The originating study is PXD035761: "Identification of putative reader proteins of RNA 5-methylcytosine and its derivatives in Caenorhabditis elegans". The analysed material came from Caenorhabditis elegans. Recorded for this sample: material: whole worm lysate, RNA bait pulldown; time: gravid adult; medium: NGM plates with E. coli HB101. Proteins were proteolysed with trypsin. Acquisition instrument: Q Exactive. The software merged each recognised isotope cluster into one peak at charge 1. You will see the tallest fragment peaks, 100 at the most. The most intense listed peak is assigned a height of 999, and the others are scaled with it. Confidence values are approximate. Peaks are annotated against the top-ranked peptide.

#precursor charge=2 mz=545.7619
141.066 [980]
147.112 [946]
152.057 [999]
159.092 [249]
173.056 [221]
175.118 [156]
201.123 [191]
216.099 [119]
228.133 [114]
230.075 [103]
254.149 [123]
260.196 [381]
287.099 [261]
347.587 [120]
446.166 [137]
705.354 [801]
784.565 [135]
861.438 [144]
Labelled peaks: y1 at 147.112; y2 at 260.196; y6 at 705.354; y8 at 861.438; b2 at 173.056; b3 at 230.075; b4 at 287.099; SGWD internal at 446.166; imm W at 159.092
Best match: DGGGVSGWDLK
Estimated confidence: 99%
Not ruled out: none found
Modified residues: none; Chemical formula: C47H71N13O17; Error: +0.1 ppm; Source protein: Dolichol-phosphate mannosyltransferase subunit 1 (dpm-1, Q9TYJ7); Protein's organism: Caenorhabditis elegans; Measured neutral mass: 1089.509 Da